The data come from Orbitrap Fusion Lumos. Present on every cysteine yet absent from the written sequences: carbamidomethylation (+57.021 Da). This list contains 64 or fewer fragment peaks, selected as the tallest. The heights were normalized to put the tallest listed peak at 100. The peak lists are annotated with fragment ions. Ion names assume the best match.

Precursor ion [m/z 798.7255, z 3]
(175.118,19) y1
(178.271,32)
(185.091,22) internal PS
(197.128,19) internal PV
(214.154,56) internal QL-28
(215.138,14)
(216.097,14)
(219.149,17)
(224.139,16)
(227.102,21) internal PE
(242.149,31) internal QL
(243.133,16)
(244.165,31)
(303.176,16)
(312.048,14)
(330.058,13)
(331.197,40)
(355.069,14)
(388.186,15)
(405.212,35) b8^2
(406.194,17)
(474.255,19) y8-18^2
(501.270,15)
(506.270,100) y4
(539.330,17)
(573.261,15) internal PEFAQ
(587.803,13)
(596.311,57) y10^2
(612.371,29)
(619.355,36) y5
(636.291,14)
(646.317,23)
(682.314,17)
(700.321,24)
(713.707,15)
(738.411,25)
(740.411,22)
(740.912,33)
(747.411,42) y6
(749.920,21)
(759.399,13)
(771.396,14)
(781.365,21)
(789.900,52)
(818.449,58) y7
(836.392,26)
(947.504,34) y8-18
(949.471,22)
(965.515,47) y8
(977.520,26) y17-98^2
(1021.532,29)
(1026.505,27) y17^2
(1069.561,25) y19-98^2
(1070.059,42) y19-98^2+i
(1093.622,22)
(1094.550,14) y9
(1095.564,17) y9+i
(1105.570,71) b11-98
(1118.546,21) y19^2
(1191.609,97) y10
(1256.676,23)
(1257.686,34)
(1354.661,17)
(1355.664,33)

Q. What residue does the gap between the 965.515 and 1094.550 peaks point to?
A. It works out to 129.035, which fits glutamate (E) (residue mass 129.043).

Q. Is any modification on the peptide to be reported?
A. Yes, record phosphorylation on S10.

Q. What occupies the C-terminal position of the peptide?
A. Arginine, R.

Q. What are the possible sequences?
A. SAPSPVRNNS(ph)LPEFAQLPSFR
Est. probability: 0.85
Competing matches: SAPS(ph)PVRNNSLPEFAQLPSFR [0.10]
These differ only in where the modification sits.

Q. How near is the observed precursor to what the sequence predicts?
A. The error is +0.7 ppm, given a calculated m/z of 798.7249.